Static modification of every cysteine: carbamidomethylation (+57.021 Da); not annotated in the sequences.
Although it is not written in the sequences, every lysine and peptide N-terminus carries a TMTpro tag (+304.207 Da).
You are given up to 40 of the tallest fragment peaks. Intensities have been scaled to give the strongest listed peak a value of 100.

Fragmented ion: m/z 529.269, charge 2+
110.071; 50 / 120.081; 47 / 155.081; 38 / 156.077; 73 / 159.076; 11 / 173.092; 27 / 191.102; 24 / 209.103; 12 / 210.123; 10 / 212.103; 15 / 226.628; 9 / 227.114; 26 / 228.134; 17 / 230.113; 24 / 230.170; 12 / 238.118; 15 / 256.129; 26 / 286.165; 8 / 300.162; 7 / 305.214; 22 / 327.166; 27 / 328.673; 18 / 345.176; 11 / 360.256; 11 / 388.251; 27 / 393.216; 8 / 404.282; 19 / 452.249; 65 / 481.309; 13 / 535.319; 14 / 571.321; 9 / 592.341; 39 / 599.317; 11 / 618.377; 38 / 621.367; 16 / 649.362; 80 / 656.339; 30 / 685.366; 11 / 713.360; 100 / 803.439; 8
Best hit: M[Oxidation]FGGPGTA (confidence 0.99)
Modifications: oxidation on M1
Molecular formula: C40[13C]7H73N9[15N]2O14S
Matched intensity: 59%
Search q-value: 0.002
Protein match: Vimentin (VIM, P08670)
Taxon: Homo sapiens
Measured neutral mass: 1056.523 Da
Cleavage: one end was not made by the enzyme
Order not fixed by the main ion series: P5-G6, T7-A8
Explained peaks: 191.102 -> y2; 345.176 -> y4; 452.249 -> b1; 599.317 -> b2; 656.339 -> b3; 713.360 -> b4; 173.092 -> y2-H2O; 230.113 -> y3-H2O; 327.166 -> y4-H2O; 535.319 -> b2-CH4SO; 592.341 -> b3-CH4SO; 649.362 -> b4-CH4SO; 803.439 -> b6-CH4SO; 571.321 -> a2; 685.366 -> a4; 212.103 -> internal GGP; 238.118 -> internal PGT-H2O; 256.129 -> internal PGT; 120.081 -> imm F; 305.214 -> tag ion

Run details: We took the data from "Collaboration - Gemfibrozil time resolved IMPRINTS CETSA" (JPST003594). Species sampled: Homo sapiens. Sample conditions: strain: PC3; fraction: 7. The peptides result from digestion with trypsin. Acquisition details: instrument Q Exactive, fragmentation HCD.